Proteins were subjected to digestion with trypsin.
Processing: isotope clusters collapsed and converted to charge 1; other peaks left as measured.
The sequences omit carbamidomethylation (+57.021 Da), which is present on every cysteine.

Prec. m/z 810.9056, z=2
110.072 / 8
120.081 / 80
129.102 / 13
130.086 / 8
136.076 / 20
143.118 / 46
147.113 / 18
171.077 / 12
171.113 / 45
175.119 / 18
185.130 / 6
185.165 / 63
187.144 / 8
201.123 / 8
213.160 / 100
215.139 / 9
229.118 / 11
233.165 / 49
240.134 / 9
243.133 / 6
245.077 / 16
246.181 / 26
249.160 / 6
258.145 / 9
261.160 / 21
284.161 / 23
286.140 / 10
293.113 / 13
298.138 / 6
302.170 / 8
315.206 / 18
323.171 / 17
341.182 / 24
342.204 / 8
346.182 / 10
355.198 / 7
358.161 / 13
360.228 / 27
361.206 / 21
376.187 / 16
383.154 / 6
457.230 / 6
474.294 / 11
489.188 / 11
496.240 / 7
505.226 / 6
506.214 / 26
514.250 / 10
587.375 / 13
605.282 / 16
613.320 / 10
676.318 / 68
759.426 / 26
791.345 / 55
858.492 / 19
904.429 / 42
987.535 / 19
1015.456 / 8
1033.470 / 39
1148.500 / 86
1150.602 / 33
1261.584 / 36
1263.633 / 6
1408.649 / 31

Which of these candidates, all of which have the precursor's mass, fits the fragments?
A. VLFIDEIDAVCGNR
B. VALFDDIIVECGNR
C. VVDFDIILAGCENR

Candidate A: VLFIDEIDAVCGNR. Matches (b and y ions) = 13 for A, 4 for B and 1 for C.

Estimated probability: 99%
Assignments:
* 213.160 = b2
* 1148.500 = y10
* 120.081 = imm(F)
* 676.318 = y6
* 185.165 = a2
* 791.345 = y7
* 233.165 = internal-LF-28
* 143.118 = internal-AV-28
* 171.113 = internal-AV
* 904.429 = y8
* 1033.470 = y9
* 1261.584 = y11
* 1408.649 = y12
* 360.228 = b3
* 506.214 = y4
* 261.160 = internal-LF
* 175.119 = y1
* 245.077 = internal-DE
* 376.187 = internal-FID
* 605.282 = y5
* 358.161 = internal-IDE
* 489.188 = y4-17
* 229.118 = internal-ID
* 286.140 = internal-DAV
* 346.182 = y3
* 215.139 = internal-EI-28
* 1015.456 = y9-18
* 201.123 = internal-ID-28
* 505.226 = internal-FIDE
* 243.133 = internal-EI